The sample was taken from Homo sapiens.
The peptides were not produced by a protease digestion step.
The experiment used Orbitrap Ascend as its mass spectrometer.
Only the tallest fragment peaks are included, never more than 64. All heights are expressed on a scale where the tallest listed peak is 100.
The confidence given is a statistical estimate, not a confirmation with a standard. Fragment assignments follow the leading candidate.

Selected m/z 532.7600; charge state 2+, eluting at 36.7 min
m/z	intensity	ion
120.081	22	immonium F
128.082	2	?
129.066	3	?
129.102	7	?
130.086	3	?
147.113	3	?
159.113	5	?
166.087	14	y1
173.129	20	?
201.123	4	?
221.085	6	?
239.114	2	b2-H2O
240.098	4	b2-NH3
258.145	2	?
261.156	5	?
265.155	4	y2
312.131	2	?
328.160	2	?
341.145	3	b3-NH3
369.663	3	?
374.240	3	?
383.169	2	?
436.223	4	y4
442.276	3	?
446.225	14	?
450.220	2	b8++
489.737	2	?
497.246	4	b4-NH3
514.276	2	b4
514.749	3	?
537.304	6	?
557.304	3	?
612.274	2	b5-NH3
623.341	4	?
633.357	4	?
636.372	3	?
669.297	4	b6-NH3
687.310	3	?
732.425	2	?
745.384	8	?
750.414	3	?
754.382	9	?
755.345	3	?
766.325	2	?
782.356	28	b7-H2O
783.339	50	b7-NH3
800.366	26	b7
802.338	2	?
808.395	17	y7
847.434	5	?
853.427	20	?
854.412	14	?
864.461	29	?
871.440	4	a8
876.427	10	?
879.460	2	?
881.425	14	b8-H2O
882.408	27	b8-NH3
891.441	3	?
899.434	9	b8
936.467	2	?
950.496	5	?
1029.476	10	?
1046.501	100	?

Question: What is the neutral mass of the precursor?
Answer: 1063.505 Da, where the mass equals 2 times (m/z − 1.00728).

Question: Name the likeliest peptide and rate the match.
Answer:
#1 QQTRDGNVF (99%)

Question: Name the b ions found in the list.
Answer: b4, b7 and b8.

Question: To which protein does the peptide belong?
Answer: Nuclear factor erythroid 2-related factor 2 (NFE2L2, Q16236), residues 584 to 592.

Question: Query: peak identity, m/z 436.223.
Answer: The ion y4 gives the peak at m/z 436.223; it corresponds to the last 4 residues (GNVF), charge 1+.